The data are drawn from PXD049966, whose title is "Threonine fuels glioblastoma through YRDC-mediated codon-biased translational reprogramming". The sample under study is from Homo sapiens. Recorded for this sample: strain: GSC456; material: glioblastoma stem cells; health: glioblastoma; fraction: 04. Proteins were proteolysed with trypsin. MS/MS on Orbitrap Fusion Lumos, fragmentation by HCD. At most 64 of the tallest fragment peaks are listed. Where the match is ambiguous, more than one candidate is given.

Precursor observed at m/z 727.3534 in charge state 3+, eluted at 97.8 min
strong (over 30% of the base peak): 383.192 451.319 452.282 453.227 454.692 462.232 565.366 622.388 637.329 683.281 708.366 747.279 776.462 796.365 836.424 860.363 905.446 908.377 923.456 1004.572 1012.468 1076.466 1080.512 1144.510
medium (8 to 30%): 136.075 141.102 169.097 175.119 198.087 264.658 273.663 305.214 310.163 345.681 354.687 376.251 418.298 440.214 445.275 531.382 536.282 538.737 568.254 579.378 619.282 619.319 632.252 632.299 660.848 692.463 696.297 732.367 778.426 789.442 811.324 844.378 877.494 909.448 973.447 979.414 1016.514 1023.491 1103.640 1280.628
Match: [TMTpro]-AC[Carbamidomethyl]TAQSLGNLLDM[Oxidation]M[Oxidation]YR (firm, 99%)
Elemental formula: C84[13C]7H151N23[15N]2O30S3
Precursor mass error: -0.6 ppm
Share of listed intensity explained: 36%
Bonds covered: 12 of 15
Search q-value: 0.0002
From protein: Deoxyguanosine kinase, mitochondrial (DGUOK, Q16854)
Species: Homo sapiens
Order not shown by the fragments: G8-N9, M13-Y15
Interpreted peaks:
136.075: Y immonium
175.119: y1
305.214: cleaved tag
376.251: b1
536.282: b2
568.254: y4-CH4SO
619.319: b3-H2O
632.252: y4
637.329: b3
683.281: y5-CH4SO
708.366: b4
747.279: y5
796.365: y6-CH4SO
836.424: b5
860.363: y6
905.446: b6-H2O
909.448: y7-CH4SO
923.456: b6
973.447: y7
1023.491: y8-CH4SO
1080.512: y9-CH4SO
1144.510: y9
1280.628: y11-CH4SO